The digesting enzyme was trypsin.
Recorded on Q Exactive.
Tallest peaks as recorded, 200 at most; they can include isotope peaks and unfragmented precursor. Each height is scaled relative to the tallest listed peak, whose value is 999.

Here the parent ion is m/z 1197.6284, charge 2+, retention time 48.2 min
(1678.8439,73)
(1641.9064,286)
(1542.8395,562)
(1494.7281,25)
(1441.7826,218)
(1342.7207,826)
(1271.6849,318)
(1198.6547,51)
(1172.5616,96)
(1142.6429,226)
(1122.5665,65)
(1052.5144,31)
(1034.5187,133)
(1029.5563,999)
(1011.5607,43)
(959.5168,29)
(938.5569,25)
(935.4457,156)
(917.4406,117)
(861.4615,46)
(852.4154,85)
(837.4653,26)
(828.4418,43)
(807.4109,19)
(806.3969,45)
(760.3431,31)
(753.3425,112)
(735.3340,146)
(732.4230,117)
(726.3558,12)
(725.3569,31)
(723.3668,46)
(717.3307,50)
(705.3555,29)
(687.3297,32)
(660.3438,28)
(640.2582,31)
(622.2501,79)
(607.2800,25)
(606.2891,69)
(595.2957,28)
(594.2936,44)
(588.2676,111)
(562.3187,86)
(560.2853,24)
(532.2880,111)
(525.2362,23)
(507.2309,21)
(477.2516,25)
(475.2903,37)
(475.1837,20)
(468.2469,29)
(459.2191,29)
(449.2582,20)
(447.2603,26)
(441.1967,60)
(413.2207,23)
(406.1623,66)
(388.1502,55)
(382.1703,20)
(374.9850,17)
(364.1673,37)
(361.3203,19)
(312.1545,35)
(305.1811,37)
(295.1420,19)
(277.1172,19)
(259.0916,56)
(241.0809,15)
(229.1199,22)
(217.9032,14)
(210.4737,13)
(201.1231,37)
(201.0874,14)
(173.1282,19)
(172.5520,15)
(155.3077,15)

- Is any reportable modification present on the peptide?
  Modifications to report: none.

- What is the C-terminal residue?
  K (lysine).

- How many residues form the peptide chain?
  Residue count: 23.

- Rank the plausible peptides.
  1) EEFFSLVTVAEIPAEGLSGLGTK, probability 0.99

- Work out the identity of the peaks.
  {"305.1811": "y(3) +GTK", "475.2903": "y(5) +GL", "562.3187": "y(6) +S", "732.4230": "y(8) +GL", "861.4615": "y(9) +E", "1029.5563": "y(11) +PA", "1142.6429": "y(12) +I", "1271.6849": "y(13) +E", "1342.7207": "y(14) +A", "1441.7826": "y(15) +V", "1542.8395": "y(16) +T", "1641.9064": "y(17) +V", "259.0916": "b(2) +EE", "406.1623": "b(3) +F", "640.2582": "b(5) +FS", "753.3425": "b(6) +L", "852.4154": "b(7) +V", "1052.5144": "b(9) +TV", "1011.5607": "y(11)-18", "241.0809": "b(2)-18", "388.1502": "b(3)-18", "622.2501": "b(5)-18", "735.3340": "b(6)-18", "935.4457": "b(8)-18", "1034.5187": "b(9)-18", "173.1282": "int(SL-28)", "201.0874": "int(AE)", "201.1231": "int(SL)", "277.1172": "int(EF)", "295.1420": "int(FF)", "447.2603": "int(FSLV)", "468.2469": "int(PAEGL)"}